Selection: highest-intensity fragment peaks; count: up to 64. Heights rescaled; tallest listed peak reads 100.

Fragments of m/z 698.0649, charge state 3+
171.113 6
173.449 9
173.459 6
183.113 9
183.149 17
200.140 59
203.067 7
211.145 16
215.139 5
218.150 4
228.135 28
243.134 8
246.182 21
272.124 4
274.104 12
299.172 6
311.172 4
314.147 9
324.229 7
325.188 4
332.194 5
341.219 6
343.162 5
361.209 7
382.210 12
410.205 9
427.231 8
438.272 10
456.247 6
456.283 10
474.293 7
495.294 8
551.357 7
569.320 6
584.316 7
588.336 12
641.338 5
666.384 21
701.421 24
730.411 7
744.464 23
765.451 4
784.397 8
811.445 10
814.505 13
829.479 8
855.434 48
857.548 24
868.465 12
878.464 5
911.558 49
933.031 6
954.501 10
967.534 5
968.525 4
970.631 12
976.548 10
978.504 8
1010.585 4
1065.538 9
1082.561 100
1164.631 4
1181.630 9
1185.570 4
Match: NIANRIEGVDVPLLNLDVK (99%)
Modifications: none | Monoisotopic mass: 2091.1688 Da | Precursor error: +1.9 ppm | Bond coverage: 14 of 18 | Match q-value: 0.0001 | Protein match: Septum site-determining protein MinD (minD, D5RC51) | Location: 233-251 | Order not shown by the fragments: N1-I2, N4-R5, I6-E7, V18-K19
Peaks accounted for: 183.15 is internal PL-CO; 200.14 is a2; 211.15 is internal PL; 215.14 is internal IE-CO; 228.14 is b2; 243.13 is internal IE; 246.18 is y2; 272.12 is internal GVD; 299.17 is b3; 324.23 is internal PLL; 341.22 is internal LLN; 343.16 is internal NLD; 361.21 is y3; 438.27 is internal PLLN; 456.25 is internal LNLD; 456.28 is y8 2+; 474.29 is y4; 551.36 is internal PLLNL; 569.32 is b5; 588.34 is y5; 666.38 is internal PLLNLD; 701.42 is y6; 811.45 is b7; 814.51 is y7; 868.47 is b8; 911.56 is y8; 933.03 is y17 2+; 967.53 is b9; 1065.54 is b10-NH3; 1082.56 is b10; 1181.63 is b11
Probable co-eluting peptide: SDAFFVDGLLQGK, charge 2, m/z 698.86; its peaks: 203.07 is b2; 274.10 is b3; 332.19 is y3; 730.41 is y7; 829.48 is y8; 976.55 is y9

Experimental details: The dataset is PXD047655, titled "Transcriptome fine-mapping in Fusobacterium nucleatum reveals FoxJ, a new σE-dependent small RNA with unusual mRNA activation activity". Sample source (organism): Fusobacterium nucleatum subsp. nucleatum ATCC 23726. The sample: strain: ATCC 23726; material: cells; genome: NZ_CP028109.1. Enzyme used for proteolysis: trypsin. Note that the data were acquired on Orbitrap Fusion with HCD fragmentation.